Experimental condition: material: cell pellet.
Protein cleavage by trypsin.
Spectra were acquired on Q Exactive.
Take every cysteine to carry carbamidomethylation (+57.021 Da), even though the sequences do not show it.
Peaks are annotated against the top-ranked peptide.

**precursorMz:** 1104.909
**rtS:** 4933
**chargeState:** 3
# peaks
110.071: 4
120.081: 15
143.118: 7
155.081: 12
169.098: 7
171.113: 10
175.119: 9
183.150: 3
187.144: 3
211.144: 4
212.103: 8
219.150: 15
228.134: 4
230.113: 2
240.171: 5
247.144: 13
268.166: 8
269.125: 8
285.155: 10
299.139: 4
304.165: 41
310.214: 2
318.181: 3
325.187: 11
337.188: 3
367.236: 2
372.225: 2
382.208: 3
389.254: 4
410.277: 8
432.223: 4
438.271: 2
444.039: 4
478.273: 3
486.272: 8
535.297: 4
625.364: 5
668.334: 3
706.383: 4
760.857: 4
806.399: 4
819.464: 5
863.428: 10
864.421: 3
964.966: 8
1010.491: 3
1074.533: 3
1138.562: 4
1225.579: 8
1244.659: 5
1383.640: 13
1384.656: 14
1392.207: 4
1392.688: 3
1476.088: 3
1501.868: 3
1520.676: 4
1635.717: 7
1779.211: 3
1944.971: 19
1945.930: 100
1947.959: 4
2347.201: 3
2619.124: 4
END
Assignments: y1 +R = 175.119 | y6 = 806.399 | y7 +G = 863.428 | y7(2+) = 432.223 | y8 +F = 1010.491 | y10 +GA = 1138.562 | y11 +S = 1225.579 | y13 +GT = 1383.640 | y14(2+) +H = 760.857 | y19 = 1945.930 | b2 +VF = 247.144 | b3 +G = 304.165 | y19-17(2+) = 964.966 | b7-17 = 668.334 | a2 = 219.150 | internal GL-28 = 143.118 | internal PG = 155.081 | internal GL = 171.113 | internal IP-28 = 183.150 | internal IP = 211.144 | internal NP = 212.103 | internal LN = 228.134 | internal PGI = 268.166 | internal NPG = 269.125 | internal GLN = 285.155 | internal FGL = 318.181 | internal LNP = 325.187 | internal GLNP = 382.208 | internal PGIGL = 438.271 | Imm-H = 110.071 | Imm-F = 120.081
Possible peptides:
  VFGLNPGIGLAAGSIPLTGGHGTSGAFGPYLEER - good
Modified residues: none
Chemical formula: C150H230N40O45
Intensity explained: 69%
Backbone bonds with an ion: 11 of 33
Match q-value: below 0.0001
From protein: Sodium/glutamate symporter (HMPREF9195_01427, A0AA87NRC1)
Order taken from the database: V1-F2, L4-I15, P16-G20, G22-T23, G25-A26, P29-E33